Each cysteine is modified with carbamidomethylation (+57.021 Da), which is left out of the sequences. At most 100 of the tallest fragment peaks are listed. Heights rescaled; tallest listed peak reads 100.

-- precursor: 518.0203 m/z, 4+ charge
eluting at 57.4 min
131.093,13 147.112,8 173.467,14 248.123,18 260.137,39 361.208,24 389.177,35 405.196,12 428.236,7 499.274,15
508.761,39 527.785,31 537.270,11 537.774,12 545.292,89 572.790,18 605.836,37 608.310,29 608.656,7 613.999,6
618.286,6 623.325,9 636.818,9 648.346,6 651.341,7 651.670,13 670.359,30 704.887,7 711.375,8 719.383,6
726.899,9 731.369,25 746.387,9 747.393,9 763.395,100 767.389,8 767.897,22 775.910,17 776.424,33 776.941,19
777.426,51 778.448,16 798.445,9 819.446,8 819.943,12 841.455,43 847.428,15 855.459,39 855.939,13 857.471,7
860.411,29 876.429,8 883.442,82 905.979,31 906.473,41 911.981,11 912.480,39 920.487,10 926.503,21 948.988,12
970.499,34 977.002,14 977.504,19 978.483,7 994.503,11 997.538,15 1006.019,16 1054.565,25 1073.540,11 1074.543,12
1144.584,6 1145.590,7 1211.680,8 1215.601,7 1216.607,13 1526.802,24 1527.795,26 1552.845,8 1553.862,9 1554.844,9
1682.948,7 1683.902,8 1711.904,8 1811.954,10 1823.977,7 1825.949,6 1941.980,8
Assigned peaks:
147.112 y1
405.196 y3
747.393 y6
876.429 y7
131.093 z1
260.137 z2
389.177 z3
618.286 z5
731.369 z6
860.411 z7
508.761 z8++
1073.540 z9
537.270 z9++
1144.584 z10
572.790 z10++
1215.601 z11
608.310 z11++
636.818 z12++
763.395 z14++
911.981 z17++
651.341 z18+++
248.123 c2
361.208 c3
545.292 c5
798.445 c7
855.459 c8
428.236 c8++
926.503 c9
997.538 c10
499.274 c10++
1054.565 c11
527.785 c11++
605.836 c12++
670.359 c13++
726.899 c14++
777.426 c15++
841.455 c16++
905.979 c17++
970.499 c18++
1074.543 z9+H
537.774 z9++ iso1
651.670 z18+++ iso1
1145.590 z10 iso1
Candidate: TELSPRPGAAGRELTQEEK, 0.99
Molecular formula: C86H145N27O32; Monoisotopic mass: 2068.0549 Da; Precursor mass error: -1.4 ppm; Share of listed intensity explained: 61%; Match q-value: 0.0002; Protein: Translation initiation factor eIF2B subunit delta (Eif2b4, Q61749); Taxon: Mus musculus; Neutral mass: 2068.052 Da; Order taken from the database: S4-P5, R6-P7

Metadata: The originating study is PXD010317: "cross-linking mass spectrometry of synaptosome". Sample origin: Mus musculus. The protease here was trypsin. Peptides were fragmented with ETD and the spectra were recorded on LTQ Orbitrap Elite.